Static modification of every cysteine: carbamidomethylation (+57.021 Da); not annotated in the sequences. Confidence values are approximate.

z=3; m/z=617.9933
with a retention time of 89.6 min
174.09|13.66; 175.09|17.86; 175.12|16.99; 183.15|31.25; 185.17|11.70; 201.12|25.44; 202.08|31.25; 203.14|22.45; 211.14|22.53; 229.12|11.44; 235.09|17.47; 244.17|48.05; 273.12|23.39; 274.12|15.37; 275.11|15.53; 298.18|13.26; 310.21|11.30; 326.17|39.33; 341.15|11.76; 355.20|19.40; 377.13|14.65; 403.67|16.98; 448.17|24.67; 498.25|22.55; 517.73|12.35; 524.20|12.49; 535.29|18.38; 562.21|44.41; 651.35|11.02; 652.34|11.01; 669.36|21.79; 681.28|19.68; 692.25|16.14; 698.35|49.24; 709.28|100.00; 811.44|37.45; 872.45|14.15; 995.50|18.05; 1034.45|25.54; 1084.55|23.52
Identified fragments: y2 +PK = 244.17, y4 +YQ = 535.29, y5 +Y = 698.35, y6 +I = 811.44, y8 +AW(+15.99) = 1084.55, b2 +NS = 202.08, b3 +A = 273.12, b7 = 669.36, y3-NH3 = 355.20, b7-H2O = 651.35, b7-NH3 = 652.34, a2 = 174.09, internal SPL = 298.18, internal PLV = 310.21
Candidates:
1) NSAVSPLVAW(+15.99)IYYQPK (confidence 75%)
2) none of these (confidence 25%)

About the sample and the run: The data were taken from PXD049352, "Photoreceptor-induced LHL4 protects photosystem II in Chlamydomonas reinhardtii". Sample species: Chlamydomonas reinhardtii. Mildly lysed cells crosslinked with DMTMM, thylakoids purified and separated by BN-PAGE; LHL4 bands excised, re-crosslinked, in-gel digested; 180 min LC gradient, Orbitrap Exploris 480, stepped HCD, charge 3-8. Digestion was done with trypsin. For these measurements the instrument was Orbitrap Exploris 480.